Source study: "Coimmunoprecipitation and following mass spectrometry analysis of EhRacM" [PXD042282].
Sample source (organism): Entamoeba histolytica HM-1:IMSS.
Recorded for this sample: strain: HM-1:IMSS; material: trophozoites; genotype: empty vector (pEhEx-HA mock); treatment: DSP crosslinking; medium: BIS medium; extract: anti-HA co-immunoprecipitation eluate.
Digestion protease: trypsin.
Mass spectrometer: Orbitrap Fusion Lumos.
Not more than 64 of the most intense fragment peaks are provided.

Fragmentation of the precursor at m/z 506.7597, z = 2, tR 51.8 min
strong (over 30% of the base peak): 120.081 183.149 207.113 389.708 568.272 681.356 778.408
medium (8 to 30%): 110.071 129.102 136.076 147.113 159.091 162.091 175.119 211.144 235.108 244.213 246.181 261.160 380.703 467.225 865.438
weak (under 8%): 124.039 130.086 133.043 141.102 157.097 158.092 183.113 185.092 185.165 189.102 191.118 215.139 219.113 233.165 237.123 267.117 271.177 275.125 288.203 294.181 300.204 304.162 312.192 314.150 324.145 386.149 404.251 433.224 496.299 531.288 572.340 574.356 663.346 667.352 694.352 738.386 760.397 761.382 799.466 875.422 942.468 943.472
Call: FSPLTYER
Estimated probability: 0.99
Next best: n/a
Calculated mass: 1011.5025 Da
Precursor mass error: +2.3 ppm
Intensity explained: 74%
Bond coverage: 7 of 7
Residues the ladder does not order: none
Assignments: y1 175.119, y2 304.162, y3 467.225, y4 568.272, y5 681.356, y6 778.408, y6++ 389.708, y7 865.438, y7++ 433.224, b2 235.108, y1-NH3 158.092, y5-H2O 663.346, y6-H2O 760.397, y6-NH3 761.382, y6-H2O++ 380.703, b3-H2O 314.150, a2 207.113, int SP-CO 157.097, int PL-CO 183.149, int SP 185.092, int PL 211.144, int LT 215.139, int PLT-H2O 294.181, int PLT 312.192, F immonium 120.081, Y immonium 136.076